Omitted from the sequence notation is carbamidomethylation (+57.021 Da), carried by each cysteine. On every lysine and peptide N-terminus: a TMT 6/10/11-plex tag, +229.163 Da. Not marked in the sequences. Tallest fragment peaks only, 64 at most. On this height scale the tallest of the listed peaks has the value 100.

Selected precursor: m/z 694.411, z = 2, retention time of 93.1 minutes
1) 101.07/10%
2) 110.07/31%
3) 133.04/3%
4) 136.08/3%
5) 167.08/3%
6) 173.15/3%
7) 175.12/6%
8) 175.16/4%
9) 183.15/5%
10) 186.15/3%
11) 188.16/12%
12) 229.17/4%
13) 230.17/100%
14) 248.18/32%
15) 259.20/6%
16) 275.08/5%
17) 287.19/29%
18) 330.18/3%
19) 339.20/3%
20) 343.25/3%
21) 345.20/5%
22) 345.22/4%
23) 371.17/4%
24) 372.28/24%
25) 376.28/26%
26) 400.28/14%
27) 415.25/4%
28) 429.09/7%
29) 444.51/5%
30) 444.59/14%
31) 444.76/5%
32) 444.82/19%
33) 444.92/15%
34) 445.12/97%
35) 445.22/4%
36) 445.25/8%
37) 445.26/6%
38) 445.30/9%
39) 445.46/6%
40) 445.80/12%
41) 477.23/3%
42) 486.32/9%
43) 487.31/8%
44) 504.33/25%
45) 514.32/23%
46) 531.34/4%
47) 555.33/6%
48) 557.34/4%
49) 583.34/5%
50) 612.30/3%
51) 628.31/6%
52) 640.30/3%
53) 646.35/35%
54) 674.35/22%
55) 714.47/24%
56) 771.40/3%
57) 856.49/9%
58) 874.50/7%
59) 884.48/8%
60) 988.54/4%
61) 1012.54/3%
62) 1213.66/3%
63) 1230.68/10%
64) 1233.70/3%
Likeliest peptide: GINCPIQK
Match probability: 99%
PTMs: only the fixed ones
Elemental formula: C55[13C]8H108N14[15N]2O16S
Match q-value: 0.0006
Source protein: NPC intracellular cholesterol transporter 2 (NPC2, P61916)
Protein positions: 96-103
Taxon: Homo sapiens
Cleavage: one end was not made by the enzyme
Fragment matches:
101.07 → immonium Q
133.04 → immonium C(cam)
230.17 → cleaved tag
259.20 → a1
287.19 → b1
339.20 → PIQ internal
371.17 → CPI internal
372.28 → a2
376.28 → y1
400.28 → b2
486.32 → a3
487.31 → y2-NH3
504.33 → y2
514.32 → b3
646.35 → a4
674.35 → b4
714.47 → y4
771.40 → b5
856.49 → a6
874.50 → y5
884.48 → b6
988.54 → y6
1012.54 → b7

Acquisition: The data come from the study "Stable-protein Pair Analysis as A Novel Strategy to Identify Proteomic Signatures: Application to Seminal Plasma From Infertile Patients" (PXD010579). Taxonomy: Homo sapiens. Cell-free seminal plasma; reduction with TCEP, alkylation with IAA, acetone precipitation, trypsin digestion; TMT 10-plex labelling, C18 clean-up; nano-LC C18 320 min gradient on LTQ-Orbitrap Velos, positive mode, top-50 HCD MS2. The sample: material: seminal plasma. Proteolysis was carried out with trypsin. Instrument: LTQ Orbitrap Velos (fragmentation by HCD).